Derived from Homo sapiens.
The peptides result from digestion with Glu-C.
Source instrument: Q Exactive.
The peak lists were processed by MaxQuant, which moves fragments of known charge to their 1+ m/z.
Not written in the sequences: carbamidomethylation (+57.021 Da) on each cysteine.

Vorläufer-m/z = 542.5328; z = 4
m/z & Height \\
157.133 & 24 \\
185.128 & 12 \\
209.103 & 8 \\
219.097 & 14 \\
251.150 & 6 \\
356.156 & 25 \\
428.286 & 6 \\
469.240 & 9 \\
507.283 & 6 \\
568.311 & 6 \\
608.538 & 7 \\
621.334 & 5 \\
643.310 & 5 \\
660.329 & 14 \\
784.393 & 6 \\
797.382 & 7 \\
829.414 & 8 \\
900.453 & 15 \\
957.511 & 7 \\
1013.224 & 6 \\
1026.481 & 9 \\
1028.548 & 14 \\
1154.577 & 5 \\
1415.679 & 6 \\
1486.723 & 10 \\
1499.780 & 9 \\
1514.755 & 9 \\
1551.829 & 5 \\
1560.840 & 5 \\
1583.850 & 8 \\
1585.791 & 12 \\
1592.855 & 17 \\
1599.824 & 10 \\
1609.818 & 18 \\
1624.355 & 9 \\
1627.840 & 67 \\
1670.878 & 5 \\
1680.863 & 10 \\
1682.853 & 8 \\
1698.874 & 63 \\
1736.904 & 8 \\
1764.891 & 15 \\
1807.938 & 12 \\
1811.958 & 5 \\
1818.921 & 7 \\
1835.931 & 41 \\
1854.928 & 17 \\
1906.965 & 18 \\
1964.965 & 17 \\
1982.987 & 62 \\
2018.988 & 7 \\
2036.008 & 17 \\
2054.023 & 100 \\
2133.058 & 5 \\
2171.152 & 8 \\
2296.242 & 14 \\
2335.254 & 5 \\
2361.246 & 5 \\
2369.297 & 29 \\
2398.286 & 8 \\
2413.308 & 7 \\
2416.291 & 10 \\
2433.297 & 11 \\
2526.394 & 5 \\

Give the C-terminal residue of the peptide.
E (glutamate).

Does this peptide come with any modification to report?
No, there is none to report.

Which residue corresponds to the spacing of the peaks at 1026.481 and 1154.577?
It works out to 128.096, which fits lysine (K) (residue mass 128.095).

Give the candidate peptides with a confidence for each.
1. LAQARDETKKTQNDVLHAE 0.99

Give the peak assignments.
a2+ 157.133; b2+ 185.128; internal-HA 209.103; y2+ 219.097; internal-LH 251.150; y3+ 356.156; y4+ 469.240; y5+ 568.311; b7+ 784.393; y7+ 797.382; y9+ 1026.481; y10+ 1154.577; a15+ 1670.878; b15-H2O+ 1680.863; b15+ 1698.874; b16+ 1811.958; y16+ 1854.928; y17-H2O+ 1964.965; y17+ 1982.987; y18-H2O+ 2036.008; y18+ 2054.023